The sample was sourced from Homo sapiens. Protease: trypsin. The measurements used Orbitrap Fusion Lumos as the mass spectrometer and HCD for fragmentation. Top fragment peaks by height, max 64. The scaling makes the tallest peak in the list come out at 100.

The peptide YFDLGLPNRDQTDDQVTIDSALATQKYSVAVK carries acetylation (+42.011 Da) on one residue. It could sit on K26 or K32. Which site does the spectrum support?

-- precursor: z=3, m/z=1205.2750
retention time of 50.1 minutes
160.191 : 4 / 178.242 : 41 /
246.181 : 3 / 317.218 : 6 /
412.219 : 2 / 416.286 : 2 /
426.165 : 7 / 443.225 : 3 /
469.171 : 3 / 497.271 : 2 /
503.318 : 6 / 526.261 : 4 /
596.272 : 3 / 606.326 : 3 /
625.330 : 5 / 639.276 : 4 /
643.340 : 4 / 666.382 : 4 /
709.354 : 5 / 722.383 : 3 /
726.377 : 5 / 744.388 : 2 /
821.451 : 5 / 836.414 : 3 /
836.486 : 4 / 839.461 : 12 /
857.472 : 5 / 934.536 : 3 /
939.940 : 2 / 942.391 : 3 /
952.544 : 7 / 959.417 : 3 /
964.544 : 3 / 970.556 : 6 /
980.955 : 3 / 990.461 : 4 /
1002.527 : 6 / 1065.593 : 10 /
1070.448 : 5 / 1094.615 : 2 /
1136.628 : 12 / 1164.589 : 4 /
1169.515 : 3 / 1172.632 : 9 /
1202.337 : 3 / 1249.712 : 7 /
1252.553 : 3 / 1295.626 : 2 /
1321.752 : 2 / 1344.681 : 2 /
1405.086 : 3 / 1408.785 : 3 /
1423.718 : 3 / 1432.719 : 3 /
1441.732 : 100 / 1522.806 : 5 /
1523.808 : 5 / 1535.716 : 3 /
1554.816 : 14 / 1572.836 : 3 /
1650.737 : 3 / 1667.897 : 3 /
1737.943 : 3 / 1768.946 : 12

y3 at 317.218, y5 at 503.318 and y6 at 666.382 can be explained by K26 but not by K32. The position is K26, as in YFDLGLPNRDQTDDQVTIDSALATQK(+42.01)YSVAVK.

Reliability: 0.90
Fragment assignments:
ion	m/z
y2	246.181
y3	317.218
y4	416.286
y5	503.318
y6	666.382
y7	836.486
y8	964.544
y9	1065.593
y10	1136.628
y11	1249.712
y14	1522.806
b3	426.165
b5	596.272
b6	709.354
b13	1535.716
b14	1650.737
b17-H2O 2+	980.955
y14 iso1	1523.808